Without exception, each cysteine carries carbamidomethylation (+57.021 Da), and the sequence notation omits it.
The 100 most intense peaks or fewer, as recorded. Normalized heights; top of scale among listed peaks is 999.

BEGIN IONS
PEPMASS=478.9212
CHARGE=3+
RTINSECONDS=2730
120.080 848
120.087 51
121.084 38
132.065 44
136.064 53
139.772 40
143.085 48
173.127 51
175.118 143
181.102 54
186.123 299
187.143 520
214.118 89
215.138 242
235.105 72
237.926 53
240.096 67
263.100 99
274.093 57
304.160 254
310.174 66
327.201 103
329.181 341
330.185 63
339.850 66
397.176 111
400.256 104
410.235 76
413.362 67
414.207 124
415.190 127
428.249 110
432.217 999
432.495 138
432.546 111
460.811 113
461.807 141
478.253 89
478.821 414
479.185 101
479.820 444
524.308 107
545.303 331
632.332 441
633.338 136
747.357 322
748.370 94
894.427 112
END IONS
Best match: TLNVLFDSLQER (high, 99%)
Mass error: -6.7 ppm | Cleavages seen: 10 of 11 | Organism: Homo sapiens | Neutral mass: 1433.742 Da
Interpreted peaks: y(1) at 175.118, y(2) at 304.160, y(3) at 432.217, y(4) at 545.303, y(5) at 632.332, y(6) at 747.357, y(7) at 894.427, b(2) at 215.138, b(3) at 329.181, b(4) at 428.249, y(3)-H2O at 414.207, y(3)-NH3 at 415.190, b(4)-H2O at 410.235, b(5)-NH3 at 524.308, a(2) at 187.143, a(4) at 400.256, int NV-CO at 186.123, int NV at 214.118, int FD-CO at 235.105, int FD at 263.100, int LNV at 327.201, imm F at 120.080, imm F+i at 121.084, b(3)+i at 330.185, y(5)+i at 633.338

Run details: Species sampled: Homo sapiens. The peptides come from proteins digested with trypsin. Fragmentation was done with HCD.